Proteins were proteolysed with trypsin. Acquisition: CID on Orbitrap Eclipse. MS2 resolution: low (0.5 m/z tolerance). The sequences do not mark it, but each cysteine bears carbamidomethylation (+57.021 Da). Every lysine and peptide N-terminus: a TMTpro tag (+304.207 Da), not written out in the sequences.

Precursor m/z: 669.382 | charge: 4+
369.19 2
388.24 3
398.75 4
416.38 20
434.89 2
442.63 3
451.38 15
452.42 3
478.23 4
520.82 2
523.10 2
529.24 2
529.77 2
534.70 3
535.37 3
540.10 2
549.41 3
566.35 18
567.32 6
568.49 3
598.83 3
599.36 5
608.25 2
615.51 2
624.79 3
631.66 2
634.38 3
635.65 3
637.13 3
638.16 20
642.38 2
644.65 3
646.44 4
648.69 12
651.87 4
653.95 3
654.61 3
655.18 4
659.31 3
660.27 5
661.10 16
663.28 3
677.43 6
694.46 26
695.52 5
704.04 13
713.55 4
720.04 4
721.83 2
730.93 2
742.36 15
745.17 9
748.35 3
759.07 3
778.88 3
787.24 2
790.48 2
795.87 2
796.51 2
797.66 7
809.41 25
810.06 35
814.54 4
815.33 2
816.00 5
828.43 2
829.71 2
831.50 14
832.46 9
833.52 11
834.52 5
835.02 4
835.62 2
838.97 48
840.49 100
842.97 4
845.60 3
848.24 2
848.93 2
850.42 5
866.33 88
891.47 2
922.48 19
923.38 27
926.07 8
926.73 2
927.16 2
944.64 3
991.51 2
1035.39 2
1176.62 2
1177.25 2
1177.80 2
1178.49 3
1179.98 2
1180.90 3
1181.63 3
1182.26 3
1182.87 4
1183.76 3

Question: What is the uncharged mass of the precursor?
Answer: Neutral mass: 2673.499 Da; formula: (m/z − 1.00728) × 4.

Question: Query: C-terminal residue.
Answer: That is lysine (K).

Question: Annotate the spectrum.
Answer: 451.38: y1+ +K, 566.35: y2+ +D, 694.46: y3+ +Q, 831.50: y4+ +H, 416.38: y4++, 944.64: y5+ +I, 745.17: b7++, 809.41: b8++ +E, 866.33: b9++ +L, 922.48: b10++ +I, 661.10: b11+++ +H, 704.04: b12+++ +Q, 742.36: b13+++ +D, 840.49: a2+, 452.42: y1+ M+1, 567.32: y2+ M+1, 695.52: y3+ M+1, 832.46: y4+ M+1

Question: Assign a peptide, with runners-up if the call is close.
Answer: KMSIQEYELIHQDK [0.99]

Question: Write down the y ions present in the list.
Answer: y1, y2, y3, y4 and y5.

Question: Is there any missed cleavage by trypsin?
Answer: 1, namely after K1.

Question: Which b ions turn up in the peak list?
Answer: b7, b8, b9, b10, b11, b12 and b13.